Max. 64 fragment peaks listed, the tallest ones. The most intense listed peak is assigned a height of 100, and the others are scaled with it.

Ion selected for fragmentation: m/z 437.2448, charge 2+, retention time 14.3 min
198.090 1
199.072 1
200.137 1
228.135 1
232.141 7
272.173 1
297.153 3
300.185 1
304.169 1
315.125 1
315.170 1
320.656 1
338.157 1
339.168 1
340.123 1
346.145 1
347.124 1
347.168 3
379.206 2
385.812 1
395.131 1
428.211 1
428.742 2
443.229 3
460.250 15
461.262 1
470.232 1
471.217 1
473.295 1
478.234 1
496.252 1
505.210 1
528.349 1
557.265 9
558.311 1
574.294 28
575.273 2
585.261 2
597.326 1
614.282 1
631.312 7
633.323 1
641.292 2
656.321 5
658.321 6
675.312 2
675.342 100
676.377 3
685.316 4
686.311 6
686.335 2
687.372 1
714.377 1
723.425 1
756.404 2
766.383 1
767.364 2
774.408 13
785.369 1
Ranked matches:
1. VVTNLDGR, secure
Mods: none
Molecular formula: C36H64N12O13
Theoretical neutral mass: 872.4716 Da
Protein match: 5-hydroxyisourate hydrolase (BruAb1_0530, Q57EL5)
Location: 39-46
Species: Brucella abortus
Residues whose order the peaks leave open: G7-R8
Fragment ions: y6 (675.342), y5 (574.294), y4 (460.250), y7 (774.408), y5-NH3 (557.265), y2 (232.141), y6-NH3 (658.321), y3 (347.168), y4-NH3 (443.229), y7-H2O (756.404), NL internal (228.135)

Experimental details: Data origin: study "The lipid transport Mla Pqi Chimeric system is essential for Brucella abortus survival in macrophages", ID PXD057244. Organism(s): Brucella abortus. Peptides were generated by digestion with trypsin. Instrument used: timsTOF Pro.